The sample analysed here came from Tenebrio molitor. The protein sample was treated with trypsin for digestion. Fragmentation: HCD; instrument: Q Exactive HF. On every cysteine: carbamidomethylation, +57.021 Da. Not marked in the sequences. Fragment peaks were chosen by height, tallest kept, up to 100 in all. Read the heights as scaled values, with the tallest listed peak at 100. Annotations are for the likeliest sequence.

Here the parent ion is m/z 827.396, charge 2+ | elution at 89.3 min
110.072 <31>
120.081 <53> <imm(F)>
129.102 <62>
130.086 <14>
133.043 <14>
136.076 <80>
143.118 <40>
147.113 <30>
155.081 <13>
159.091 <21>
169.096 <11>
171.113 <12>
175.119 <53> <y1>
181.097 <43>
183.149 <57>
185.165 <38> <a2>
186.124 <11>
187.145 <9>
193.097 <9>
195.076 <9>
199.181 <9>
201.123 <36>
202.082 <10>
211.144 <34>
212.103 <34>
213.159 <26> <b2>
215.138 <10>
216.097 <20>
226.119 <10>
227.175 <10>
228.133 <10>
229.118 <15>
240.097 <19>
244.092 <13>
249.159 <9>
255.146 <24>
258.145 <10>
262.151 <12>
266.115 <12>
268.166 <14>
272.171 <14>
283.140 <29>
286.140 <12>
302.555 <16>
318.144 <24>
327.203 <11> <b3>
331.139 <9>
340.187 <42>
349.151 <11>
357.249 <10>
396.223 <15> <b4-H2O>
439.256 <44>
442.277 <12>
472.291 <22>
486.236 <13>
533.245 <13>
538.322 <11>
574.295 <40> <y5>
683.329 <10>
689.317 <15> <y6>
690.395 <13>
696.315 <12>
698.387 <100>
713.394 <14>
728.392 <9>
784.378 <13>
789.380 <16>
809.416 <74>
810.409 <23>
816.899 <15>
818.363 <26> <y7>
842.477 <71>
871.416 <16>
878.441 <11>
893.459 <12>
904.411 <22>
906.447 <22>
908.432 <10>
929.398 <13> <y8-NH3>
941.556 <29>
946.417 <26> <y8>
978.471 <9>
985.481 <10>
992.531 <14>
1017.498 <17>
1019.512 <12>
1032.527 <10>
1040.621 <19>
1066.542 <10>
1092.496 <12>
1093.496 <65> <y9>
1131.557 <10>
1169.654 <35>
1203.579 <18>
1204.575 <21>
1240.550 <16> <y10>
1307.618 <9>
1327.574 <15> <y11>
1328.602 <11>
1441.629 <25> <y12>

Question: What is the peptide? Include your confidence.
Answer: IVNSFFQEDGLNDR, almost certain, 99%

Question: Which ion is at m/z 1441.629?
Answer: m/z 1441.629 is due to y12, that is, the last 12 residues (NSFFQEDGLNDR), charge 1+.